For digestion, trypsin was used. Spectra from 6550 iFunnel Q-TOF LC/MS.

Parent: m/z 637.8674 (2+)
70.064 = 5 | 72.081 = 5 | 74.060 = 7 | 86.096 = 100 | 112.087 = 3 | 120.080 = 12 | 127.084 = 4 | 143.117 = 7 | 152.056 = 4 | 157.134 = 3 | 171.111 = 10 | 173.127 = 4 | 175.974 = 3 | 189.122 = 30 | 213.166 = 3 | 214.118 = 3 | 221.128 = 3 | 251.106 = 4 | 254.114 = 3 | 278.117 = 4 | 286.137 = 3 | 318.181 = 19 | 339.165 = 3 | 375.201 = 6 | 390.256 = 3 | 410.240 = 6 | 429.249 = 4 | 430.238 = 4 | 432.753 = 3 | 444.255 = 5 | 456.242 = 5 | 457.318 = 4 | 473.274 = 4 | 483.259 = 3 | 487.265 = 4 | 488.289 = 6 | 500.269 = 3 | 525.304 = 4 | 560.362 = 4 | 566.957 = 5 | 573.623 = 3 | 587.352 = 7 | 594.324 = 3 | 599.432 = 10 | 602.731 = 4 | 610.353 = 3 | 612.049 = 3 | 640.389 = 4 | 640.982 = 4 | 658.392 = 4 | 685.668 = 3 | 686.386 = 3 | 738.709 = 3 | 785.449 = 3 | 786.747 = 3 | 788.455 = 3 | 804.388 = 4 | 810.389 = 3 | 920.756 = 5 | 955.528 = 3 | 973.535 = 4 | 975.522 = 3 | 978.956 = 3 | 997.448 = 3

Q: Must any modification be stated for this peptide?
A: No reportable modification.

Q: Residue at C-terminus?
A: Residue: glycine (G).

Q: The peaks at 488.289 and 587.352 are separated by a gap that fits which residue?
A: For a gap of 99.063, the match is valine (V), with residue mass 99.068.

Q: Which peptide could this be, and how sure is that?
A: GLFLGVADISLLG
Reliability: secure, 99%

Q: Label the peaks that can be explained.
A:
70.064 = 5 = none | 72.081 = 5 = V immonium | 74.060 = 7 = none | 86.096 = 100 = L/I immonium | 112.087 = 3 = none | 120.080 = 12 = F immonium | 127.084 = 4 = none | 143.117 = 7 = a2 | 152.056 = 4 = none | 157.134 = 3 = none | 171.111 = 10 = b2 | 173.127 = 4 = none | 175.974 = 3 = none | 189.122 = 30 = y2 | 213.166 = 3 = none | 214.118 = 3 = none | 221.128 = 3 = none | 251.106 = 4 = none | 254.114 = 3 = none | 278.117 = 4 = none | 286.137 = 3 = int VAD | 318.181 = 19 = b3 | 339.165 = 3 = none | 375.201 = 6 = none | 390.256 = 3 = none | 410.240 = 6 = none | 429.249 = 4 = none | 430.238 = 4 = none | 432.753 = 3 = none | 444.255 = 5 = none | 456.242 = 5 = none | 457.318 = 4 = none | 473.274 = 4 = none | 483.259 = 3 = none | 487.265 = 4 = none | 488.289 = 6 = b5 | 500.269 = 3 = none | 525.304 = 4 = none | 560.362 = 4 = none | 566.957 = 5 = none | 573.623 = 3 = none | 587.352 = 7 = b6 | 594.324 = 3 = none | 599.432 = 10 = none | 602.731 = 4 = none | 610.353 = 3 = none | 612.049 = 3 = none | 640.389 = 4 = b7-H2O | 640.982 = 4 = none | 658.392 = 4 = b7 | 685.668 = 3 = none | 686.386 = 3 = none | 738.709 = 3 = none | 785.449 = 3 = none | 786.747 = 3 = none | 788.455 = 3 = none | 804.388 = 4 = none | 810.389 = 3 = none | 920.756 = 5 = none | 955.528 = 3 = b10-H2O | 973.535 = 4 = b10 | 975.522 = 3 = none | 978.956 = 3 = none | 997.448 = 3 = none

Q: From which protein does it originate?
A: Glycine--tRNA ligase beta subunit (glyS, A0ABR6V774), residues 672 to 684.